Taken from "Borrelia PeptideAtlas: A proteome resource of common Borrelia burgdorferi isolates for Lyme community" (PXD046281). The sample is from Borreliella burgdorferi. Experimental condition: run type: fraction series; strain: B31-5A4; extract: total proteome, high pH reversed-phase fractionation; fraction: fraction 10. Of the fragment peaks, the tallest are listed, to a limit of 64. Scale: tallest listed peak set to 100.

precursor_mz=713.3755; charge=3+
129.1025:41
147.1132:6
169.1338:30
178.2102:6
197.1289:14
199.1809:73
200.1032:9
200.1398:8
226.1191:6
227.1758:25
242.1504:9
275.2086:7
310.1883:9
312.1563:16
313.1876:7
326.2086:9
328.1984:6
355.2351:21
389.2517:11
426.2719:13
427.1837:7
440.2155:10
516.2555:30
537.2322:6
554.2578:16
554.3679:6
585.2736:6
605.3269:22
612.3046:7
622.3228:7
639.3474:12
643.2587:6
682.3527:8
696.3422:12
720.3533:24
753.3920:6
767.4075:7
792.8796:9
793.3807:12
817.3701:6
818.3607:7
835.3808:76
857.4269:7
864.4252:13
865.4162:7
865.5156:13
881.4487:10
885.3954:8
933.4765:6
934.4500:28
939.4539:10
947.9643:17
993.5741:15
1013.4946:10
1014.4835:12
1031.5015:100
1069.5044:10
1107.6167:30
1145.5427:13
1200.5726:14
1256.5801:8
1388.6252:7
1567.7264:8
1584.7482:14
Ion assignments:
m/z 129.1025: y1-H2O
m/z 147.1132: y1
m/z 169.1338: internal PV-CO
m/z 197.1289: internal PV
m/z 199.1809: a2
m/z 200.1032: internal QA
m/z 200.1398: internal AK
m/z 227.1758: b2
m/z 242.1504: internal LQ
m/z 275.2086: y2
m/z 312.1563: internal PVD
m/z 313.1876: internal LQA
m/z 328.1984: internal QAK
m/z 355.2351: b3
m/z 389.2517: y3
m/z 426.2719: b4
m/z 427.1837: internal PVDD
m/z 440.2155: internal PVDQ
m/z 516.2555: y9^2+
m/z 554.2578: internal PVDQN
m/z 554.3679: b5
m/z 605.3269: y5
m/z 643.2587: internal PVDDTN(deam)
m/z 720.3533: y6
m/z 767.4075: b14^2+
m/z 792.8796: y14^2+
m/z 793.3807: y14^2+ M+1
m/z 817.3701: y7-H2O
m/z 818.3607: y7-NH3
m/z 835.3808: y7
m/z 865.5156: b8
m/z 934.4500: y8
m/z 947.9643: y17-NH3^2+
m/z 993.5741: b9
m/z 1013.4946: y9-H2O
m/z 1014.4835: y9-NH3
m/z 1031.5015: y9
m/z 1107.6167: b10
m/z 1145.5427: y10
m/z 1256.5801: y11-NH3
m/z 1388.6252: y12
m/z 1567.7264: y14-NH3
m/z 1584.7482: y14
Best match: LLQAKPVDQNPVDDTN(deam)NKK (prob. 90%); or LLQAKPVDQNPVDDTNN(deam)KK (prob. 5%)
Mods: deamidation on N16; Backbone bonds with an ion: 15 of 18; Neutral mass: 2137.105 Da; Order not fixed by the main ion series: P6-V7, T15-N16